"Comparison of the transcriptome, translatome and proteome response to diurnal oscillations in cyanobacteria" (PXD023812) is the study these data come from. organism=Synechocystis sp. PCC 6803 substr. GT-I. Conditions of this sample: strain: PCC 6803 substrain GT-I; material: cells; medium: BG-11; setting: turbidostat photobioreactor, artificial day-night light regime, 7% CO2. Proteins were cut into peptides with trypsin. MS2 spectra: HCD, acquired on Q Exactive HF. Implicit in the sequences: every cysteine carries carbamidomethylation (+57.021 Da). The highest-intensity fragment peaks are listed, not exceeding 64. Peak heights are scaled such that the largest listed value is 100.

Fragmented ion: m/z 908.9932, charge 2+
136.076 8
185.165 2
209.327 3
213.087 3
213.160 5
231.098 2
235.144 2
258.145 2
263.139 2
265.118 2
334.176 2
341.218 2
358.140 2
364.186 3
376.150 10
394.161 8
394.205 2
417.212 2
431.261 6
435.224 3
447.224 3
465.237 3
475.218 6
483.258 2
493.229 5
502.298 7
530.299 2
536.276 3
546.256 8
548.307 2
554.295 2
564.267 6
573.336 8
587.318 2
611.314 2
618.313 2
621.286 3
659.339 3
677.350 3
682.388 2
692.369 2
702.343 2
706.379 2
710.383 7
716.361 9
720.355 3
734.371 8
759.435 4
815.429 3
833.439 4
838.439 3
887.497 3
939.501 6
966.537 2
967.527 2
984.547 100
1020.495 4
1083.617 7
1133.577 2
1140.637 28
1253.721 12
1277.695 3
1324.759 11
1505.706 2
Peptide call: ETYVALGVPGASVAAGVQK
Estimated probability: 99%
Chemical formula: C81H133N21O26; Theoretical neutral mass: 1815.9731 Da; Error: -0.7 ppm; Cleavages seen: 12 of 18; Protein match: C-phycocyanin beta subunit (cpcB, Q54714); Organism: Synechocystis sp.
Identified fragments: 984.55 -> y11 | 1140.64 -> y13 | 1253.72 -> y14 | 1324.76 -> y15 | 376.15 -> b3-H2O | 716.36 -> b7-H2O | 734.37 -> b7 | 394.16 -> b3 | 136.08 -> Imm-Y | 546.26 -> b5-H2O | 573.34 -> y6 | 1083.62 -> y12 | 502.30 -> y5 | 564.27 -> b5 | 475.22 -> b4-H2O | 431.26 -> y4 | 493.23 -> b4 | 759.44 -> y8 | 833.44 -> b8 | 815.43 -> b8-H2O | 435.22 -> int(TYVA) | 213.09 -> b2-H2O | 659.34 -> b6-H2O | 465.24 -> a4 | 887.50 -> y10 | 677.35 -> b6 | 364.19 -> int(TYV) | 966.54 -> y11-H2O | 334.18 -> int(YVA) | 706.38 -> a7 | 265.12 -> int(TY) | 341.22 -> int(VALG) | 263.14 -> int(YV) | 231.10 -> b2 | 235.14 -> int(YV-CO) | 967.53 -> y11-NH3 | 483.26 -> int(PGASVA) | 258.15 -> y2-NH3